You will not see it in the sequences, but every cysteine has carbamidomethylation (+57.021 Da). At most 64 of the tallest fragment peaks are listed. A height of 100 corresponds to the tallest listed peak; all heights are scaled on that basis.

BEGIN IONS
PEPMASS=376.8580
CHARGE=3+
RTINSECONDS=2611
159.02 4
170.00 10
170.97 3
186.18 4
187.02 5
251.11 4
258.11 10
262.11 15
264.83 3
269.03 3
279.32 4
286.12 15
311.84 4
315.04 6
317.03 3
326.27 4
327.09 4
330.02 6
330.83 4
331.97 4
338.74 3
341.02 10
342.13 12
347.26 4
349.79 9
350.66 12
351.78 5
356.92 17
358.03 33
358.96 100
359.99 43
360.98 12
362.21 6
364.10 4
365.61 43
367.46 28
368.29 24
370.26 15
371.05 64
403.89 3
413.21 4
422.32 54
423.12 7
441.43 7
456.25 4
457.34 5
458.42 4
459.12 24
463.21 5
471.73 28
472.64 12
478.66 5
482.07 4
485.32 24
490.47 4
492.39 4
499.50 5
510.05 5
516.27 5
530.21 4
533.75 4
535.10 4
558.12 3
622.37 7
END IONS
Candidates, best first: {"WVLTAGHCGK": "almost certain"}
Error: -2.1 ppm; Backbone bonds with an ion: 4 of 9; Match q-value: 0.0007
Peak identities: 258.11 -> a2 | 286.12 -> b2 or b5(2+) | 364.10 -> y3 | 365.61 -> y7(2+) | 371.05 -> prec-H2O(3+) | 422.32 -> y8(2+) | 471.73 -> y9(2+)

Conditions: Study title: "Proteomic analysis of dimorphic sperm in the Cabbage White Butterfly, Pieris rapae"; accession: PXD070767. Origin (species): Pieris rapae rapae. Sperm from ejaculatory duct separated by panning in PBS with protease inhibitor, pelleted; tryptic peptides on 50 cm PepMap C18, 240 min gradient, Orbitrap Fusion Lumos DDA positive mode, CID MS2; label-free quantification in Proteome Discoverer 2.4. Recorded for this sample: health: wild-caught adult male. Digestion: trypsin. Acquisition: CID on Orbitrap Fusion Lumos. MS2 resolution: low (0.5 m/z tolerance).